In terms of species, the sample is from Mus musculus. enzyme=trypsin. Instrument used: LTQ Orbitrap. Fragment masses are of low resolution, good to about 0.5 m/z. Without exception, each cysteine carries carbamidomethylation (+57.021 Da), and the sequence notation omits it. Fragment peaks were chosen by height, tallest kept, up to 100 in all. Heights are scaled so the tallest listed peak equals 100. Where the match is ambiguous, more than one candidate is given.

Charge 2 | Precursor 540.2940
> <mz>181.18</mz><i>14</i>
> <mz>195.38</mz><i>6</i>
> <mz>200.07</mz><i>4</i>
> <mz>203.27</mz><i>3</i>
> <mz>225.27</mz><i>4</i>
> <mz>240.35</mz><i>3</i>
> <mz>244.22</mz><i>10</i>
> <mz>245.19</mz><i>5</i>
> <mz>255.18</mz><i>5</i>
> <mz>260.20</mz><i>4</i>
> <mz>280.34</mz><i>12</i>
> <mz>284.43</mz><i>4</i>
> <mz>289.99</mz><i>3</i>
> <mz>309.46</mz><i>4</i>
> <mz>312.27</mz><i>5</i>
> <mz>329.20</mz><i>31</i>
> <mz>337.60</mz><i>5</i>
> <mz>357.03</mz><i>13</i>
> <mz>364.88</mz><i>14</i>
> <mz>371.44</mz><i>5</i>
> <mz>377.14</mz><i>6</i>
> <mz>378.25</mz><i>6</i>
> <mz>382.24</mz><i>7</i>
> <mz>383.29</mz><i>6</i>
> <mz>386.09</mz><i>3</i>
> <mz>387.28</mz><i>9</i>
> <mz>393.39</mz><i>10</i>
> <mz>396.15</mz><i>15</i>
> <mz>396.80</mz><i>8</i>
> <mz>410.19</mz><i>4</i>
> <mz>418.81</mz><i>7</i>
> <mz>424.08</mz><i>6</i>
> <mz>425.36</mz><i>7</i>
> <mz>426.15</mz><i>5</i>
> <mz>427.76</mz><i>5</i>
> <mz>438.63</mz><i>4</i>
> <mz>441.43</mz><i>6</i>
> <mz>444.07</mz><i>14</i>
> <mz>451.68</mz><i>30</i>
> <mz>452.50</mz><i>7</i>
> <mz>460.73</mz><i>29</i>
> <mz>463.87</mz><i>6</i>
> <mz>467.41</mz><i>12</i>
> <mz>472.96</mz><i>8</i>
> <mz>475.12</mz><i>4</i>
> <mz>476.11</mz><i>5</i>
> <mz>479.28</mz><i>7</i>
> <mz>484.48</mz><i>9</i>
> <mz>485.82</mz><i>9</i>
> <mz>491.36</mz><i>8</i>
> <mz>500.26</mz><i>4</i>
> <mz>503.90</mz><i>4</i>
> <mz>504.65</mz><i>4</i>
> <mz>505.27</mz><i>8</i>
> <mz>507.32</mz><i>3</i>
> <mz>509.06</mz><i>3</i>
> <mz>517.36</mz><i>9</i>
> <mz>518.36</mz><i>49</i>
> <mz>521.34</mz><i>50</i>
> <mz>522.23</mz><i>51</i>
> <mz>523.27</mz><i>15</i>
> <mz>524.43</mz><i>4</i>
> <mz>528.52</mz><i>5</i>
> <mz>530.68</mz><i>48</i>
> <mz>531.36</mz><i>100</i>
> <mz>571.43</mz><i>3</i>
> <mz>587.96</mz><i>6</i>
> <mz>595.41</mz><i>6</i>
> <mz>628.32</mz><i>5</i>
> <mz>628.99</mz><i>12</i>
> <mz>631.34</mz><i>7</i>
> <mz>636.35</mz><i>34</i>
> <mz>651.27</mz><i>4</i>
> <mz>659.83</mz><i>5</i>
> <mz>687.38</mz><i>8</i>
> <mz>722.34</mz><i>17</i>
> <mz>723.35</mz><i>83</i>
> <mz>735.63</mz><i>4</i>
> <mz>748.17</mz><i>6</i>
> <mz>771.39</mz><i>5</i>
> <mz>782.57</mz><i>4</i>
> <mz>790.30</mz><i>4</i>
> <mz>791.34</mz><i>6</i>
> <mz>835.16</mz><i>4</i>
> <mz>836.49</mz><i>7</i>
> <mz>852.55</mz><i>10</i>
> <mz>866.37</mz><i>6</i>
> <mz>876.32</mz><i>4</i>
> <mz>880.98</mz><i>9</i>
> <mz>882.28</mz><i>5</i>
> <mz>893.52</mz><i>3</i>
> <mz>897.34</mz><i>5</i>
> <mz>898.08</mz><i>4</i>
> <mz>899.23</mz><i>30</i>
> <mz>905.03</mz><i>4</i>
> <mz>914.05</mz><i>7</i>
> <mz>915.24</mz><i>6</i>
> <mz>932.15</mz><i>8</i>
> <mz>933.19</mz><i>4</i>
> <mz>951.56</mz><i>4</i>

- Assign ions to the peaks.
  181.18  y1 +R[+6.0201]
280.34  y2 +V
393.39  y3 +L
522.23  y4 +E
636.35  y5 +N
723.35  y6 +S
836.49  y7 +L
951.56  y8 +D
244.22  b3 +AGD
357.03  b4 +L
444.07  b5 +S
687.38  b7 +NE
899.23  b9 +LV
467.41  y8-18(2+)
329.20  a4
505.27  y4-17 or y9(2+)
531.36  precursor-18(2+)
523.27  y4+i

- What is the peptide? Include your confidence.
  AGDLSNELVR[+6.0201] (high, 99%)

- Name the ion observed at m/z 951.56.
  m/z 951.56 is assigned as y8, that is, the last 8 residues (DLSNELVR), charge 1+.